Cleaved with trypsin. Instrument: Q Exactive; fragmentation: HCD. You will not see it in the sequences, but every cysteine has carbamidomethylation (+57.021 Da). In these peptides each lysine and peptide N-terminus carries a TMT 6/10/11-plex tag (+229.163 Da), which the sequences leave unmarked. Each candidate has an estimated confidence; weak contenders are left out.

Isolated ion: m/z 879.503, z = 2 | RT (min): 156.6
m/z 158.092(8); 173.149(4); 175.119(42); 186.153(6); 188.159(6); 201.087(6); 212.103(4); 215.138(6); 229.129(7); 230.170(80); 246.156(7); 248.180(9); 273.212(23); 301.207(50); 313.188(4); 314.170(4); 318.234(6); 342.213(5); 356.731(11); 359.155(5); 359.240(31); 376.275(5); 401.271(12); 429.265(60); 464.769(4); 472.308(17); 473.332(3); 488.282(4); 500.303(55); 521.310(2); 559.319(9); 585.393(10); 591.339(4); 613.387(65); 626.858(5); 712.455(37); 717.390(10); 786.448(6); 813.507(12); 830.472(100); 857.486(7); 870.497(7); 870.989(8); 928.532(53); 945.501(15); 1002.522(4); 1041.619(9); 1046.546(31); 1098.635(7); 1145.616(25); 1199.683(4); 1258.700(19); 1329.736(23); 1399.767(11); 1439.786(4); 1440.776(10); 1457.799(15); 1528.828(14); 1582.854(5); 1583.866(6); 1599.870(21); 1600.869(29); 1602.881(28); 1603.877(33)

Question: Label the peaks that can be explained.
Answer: 175.119 = y1 +R, 246.156 = y2 +A, 359.240 = y3 +L, 488.282 = y4 +E, 559.319 = y5 +A, 717.390 = y7 +GT, 830.472 = y8 +L, 945.501 = y9 +D, 1046.546 = y10 +T, 1145.616 = y11 +V, 1258.700 = y12 +L, 1329.736 = y13 +A, 1457.799 = y14 +Q, 301.207 = b1 +A, 429.265 = b2 +Q, 500.303 = b3 +A, 613.387 = b4 +L, 712.455 = b5 +V, 813.507 = b6 +T, 928.532 = b7 +D, 1041.619 = b8 +L, 1098.635 = b9 +G, 1199.683 = b10 +T, 1399.767 = b12 +AE, 158.092 = y1-NH3, 229.129 = y2-NH3, 342.213 = y3-NH3, 1439.786 = y14-H2O, 1440.776 = y14-NH3, 273.212 = a1, 401.271 = a2, 472.308 = a3, 585.393 = a4, 870.497 = prec-H2O²⁺, 870.989 = prec-NH3²⁺, 201.087 = int. AE, 313.188 = int. QAL, 314.170 = int. AEL, 359.155 = int. GTAE, 230.170 = intact tag

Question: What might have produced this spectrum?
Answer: AQALVTDLGTAELAR
Assignment confidence: 99%
Other candidates: none